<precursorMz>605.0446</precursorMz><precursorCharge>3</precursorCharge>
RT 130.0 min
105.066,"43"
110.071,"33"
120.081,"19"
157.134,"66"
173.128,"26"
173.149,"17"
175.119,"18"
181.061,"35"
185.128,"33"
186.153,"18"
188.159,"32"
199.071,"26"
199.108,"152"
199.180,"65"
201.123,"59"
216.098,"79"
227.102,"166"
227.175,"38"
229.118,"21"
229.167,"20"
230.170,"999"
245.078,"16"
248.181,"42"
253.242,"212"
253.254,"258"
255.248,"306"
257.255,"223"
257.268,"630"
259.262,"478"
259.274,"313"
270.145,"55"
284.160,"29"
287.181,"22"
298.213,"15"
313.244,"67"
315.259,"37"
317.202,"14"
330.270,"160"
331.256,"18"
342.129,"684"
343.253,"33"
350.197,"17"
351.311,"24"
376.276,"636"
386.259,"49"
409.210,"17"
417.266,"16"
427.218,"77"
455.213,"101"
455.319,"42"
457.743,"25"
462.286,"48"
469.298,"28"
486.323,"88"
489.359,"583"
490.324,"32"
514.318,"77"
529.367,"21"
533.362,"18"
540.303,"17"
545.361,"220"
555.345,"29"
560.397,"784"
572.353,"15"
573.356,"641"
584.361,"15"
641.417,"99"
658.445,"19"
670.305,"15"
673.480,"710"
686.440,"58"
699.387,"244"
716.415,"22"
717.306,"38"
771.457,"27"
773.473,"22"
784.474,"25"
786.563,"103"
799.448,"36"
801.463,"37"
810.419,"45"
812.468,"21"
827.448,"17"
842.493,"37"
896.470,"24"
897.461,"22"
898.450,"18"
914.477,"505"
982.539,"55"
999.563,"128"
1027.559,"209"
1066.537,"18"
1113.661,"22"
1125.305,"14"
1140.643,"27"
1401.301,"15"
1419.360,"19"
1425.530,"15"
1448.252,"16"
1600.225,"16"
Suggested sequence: SQK[TMT6plex]PEDLILALK[TMT6plex] (firm, 99%)
Modifications: a TMT 6/10/11-plex tag on K3 and a TMT 6/10/11-plex tag on K12 | Monoisotopic mass: 1812.1126 Da | Mass error: -0.4 ppm | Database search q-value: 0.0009 | Taxon: Mytilus galloprovincialis | Precursor neutral mass: 1812.112 Da
Ions assigned: 230.170 [tag ion], 560.397 [y3], 673.480 [y4], 342.129 [int(PED)], 573.356 [b3], 376.276 [y1], 489.359 [y2], 914.477 [b6], 699.387 [int(K[TMT6plex]PED)], 545.361 [a3], 1027.559 [b7], 999.563 [a7], 786.563 [y5], 455.213 [int(PEDL)], 216.098 [b2], 799.448 [b5], 555.345 [b3-H2O], 771.457 [a5], 1140.643 [b8], 199.071 [b2-NH3], 457.743 [b6++], 896.470 [b6-H2O], 287.181 [b3++], 298.213 [int(ILA)], 584.361 [int(K[TMT6plex]PE)]

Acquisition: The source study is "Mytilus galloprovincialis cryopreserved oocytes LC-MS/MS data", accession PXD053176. The biological material was derived from Mytilus galloprovincialis. Sample conditions: material: oocytes; multiplexed conditions: seawater control, DMSO 1.5 M, ethylene glycol 1.5 M, each cryoprotectant with flash freezing or monitored slow freezing; fraction: 5. For digestion, trypsin was used. Run on LTQ Orbitrap Elite.